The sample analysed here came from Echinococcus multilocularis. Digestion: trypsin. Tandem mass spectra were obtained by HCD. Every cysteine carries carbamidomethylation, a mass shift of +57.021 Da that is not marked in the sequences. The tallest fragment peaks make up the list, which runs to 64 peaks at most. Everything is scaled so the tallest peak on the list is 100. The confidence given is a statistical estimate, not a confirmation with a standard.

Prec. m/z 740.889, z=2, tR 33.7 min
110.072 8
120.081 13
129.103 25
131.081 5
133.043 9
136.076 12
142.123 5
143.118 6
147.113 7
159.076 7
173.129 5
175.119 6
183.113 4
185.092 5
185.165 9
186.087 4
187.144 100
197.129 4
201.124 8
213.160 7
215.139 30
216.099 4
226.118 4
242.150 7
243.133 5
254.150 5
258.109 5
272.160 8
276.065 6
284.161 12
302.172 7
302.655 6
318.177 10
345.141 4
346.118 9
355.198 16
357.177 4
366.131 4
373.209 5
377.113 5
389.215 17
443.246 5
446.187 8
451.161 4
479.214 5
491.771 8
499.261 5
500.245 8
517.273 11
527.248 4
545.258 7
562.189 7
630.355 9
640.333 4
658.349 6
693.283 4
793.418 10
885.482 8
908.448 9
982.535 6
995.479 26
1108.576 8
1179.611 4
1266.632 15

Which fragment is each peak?
- y(1), 147.113
- y(3), 318.177
- y(4), 389.215
- y(5), 517.273
- y(6), 630.355
- y(7), 793.418
- y(8), 908.448
- y(9), 995.479
- y(11), 1179.611
- y(12), 1266.632
- b(2), 215.139
- b(3), 302.172
- b(4), 373.209
- y(1)-H2O, 129.103
- y(5)-NH3, 500.245
- b(2)-H2O, 197.129
- b(3)-H2O, 284.161
- b(4)-H2O, 355.198
- a(2), 187.144
- SA-CO internal, 131.081
- SA internal, 159.076
- IS-CO internal, 173.129
- IS-H2O internal, 183.113
- IS internal, 201.124
- LQ internal, 242.150
- ISA-H2O internal, 254.150
- ISA internal, 272.160
- SDY internal, 366.131
- LSDY internal, 479.214
- Y immonium, 136.076

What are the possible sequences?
{"TISALSDYLQAGNK": 0.99}

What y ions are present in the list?
y1, y3, y4, y5, y6, y7, y8, y9, y11 and y12.